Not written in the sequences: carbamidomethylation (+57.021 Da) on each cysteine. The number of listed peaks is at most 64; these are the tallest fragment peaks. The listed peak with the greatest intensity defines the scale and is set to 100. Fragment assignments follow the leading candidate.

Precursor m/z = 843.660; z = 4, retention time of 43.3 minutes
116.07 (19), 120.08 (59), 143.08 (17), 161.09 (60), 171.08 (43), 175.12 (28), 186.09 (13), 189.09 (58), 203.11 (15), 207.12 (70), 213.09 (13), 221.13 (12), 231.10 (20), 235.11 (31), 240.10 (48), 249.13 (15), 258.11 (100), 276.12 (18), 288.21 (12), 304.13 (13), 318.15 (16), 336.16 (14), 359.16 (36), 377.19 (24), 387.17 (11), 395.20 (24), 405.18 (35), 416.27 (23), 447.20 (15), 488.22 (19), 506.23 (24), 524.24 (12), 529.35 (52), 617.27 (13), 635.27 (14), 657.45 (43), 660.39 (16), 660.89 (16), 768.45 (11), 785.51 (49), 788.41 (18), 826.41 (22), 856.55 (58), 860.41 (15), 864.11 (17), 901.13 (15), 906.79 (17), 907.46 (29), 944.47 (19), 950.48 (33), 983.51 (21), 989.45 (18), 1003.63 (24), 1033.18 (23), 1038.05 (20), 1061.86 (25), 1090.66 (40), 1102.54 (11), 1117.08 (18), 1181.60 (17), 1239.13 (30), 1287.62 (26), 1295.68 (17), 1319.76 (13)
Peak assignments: immonium F (120.08), a2 (161.09), b2-18 (171.08), y1 (175.12), b2 (189.09), internal-SF-28 (207.12), internal-FT-28 (221.13), internal-SF (235.11), internal-FT (249.13), b3-18 (258.11), b3 (276.12), y2 (288.21), internal-SFT-18 (318.15), internal-SFT (336.16), b4-18 (405.18), y3 (416.27), b5-18 (506.23), b5 (524.24), y4 (529.35), b6-18 (635.27), y5 (657.45), y11^2+ (660.39), y11^2+ isotope (660.89), y6 (785.51), y22^3+ (826.41), y7 (856.55), y23^3+ (864.11), y8 (1003.63), y18^2+ (1038.05), y28^3+ (1061.86), y9 (1090.66), y20^2+ (1117.08), y21^2+ (1181.60), y22^2+ (1239.13), y23^2+ (1295.68), y11 (1319.76)
Rank 1: TSSFTEQ[+0.9840]LDEGTPNRESGDTQSFAQKLQLR - moderate, 75%; or TSSFTEQLDEGTPNRESGDTQSFAQKLQLR selected as M+1 - very weak, 25%
Source protein: Golgin subfamily A member 4 (GOLGA4, Q13439)
Residues: 39-68

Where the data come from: Source species: Homo sapiens. Digestion was done with trypsin. Fragmentation technique: HCD.